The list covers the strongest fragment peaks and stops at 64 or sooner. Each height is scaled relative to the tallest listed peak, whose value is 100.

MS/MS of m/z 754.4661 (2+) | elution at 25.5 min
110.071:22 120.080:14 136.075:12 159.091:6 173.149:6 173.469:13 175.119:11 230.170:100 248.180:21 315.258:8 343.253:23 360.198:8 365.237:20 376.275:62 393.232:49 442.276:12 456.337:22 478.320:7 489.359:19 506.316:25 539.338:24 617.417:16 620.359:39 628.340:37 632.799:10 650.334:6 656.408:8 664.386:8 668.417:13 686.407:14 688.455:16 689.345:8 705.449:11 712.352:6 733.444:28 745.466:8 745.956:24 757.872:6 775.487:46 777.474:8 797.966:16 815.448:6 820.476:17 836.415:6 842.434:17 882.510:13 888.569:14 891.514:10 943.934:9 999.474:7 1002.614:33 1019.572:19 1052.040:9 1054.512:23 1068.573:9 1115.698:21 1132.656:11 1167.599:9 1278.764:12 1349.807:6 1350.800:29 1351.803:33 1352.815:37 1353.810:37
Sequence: (tmt)-YINISAQLK(tmt), probability 99%
Mods: a TMT 6/10/11-plex tag on the N-terminus and a TMT 6/10/11-plex tag on K9 | Elemental formula: C64[13C]8H120N14[15N]2O18 | Calculated monoisotopic mass: 1506.9176 Da | Precursor mass error: +0.1 ppm | Bond coverage: 8 of 8 | From protein: Putative 40S ribosomal protein (CTHT_0018890, G0S2Y0) | Species: Chaetomium thermophilum | Order taken from the database: none
Annotated peaks: 376.275 is y1, 489.359 is y2, 617.417 is y3, 688.455 is y4, 775.487 is y5, 888.569 is y6, 1002.614 is y7, 1115.698 is y8, 393.232 is b1, 506.316 is b2, 620.359 is b3, 733.444 is b4, 820.476 is b5, 891.514 is b6, 1019.572 is b7, 1132.656 is b8, 365.237 is a1, 478.320 is a2, 705.449 is a4, 745.466 is p-H2O^2, 745.956 is p-NH3^2, 136.075 is immonium Y, 230.170 is intact tag

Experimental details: The biological source of the sample is Thermochaetoides thermophila. Conditions of this sample: strain: CGMCC 3.17990; material: mycelium; medium: CCM medium; time: 3 days growth; temperature: 30, 50 and 55 °C mixed in one TMT set; fraction: 9. Proteolytic enzyme: trypsin. The fragmentation method was HCD, and the measurements were made on Q Exactive Plus.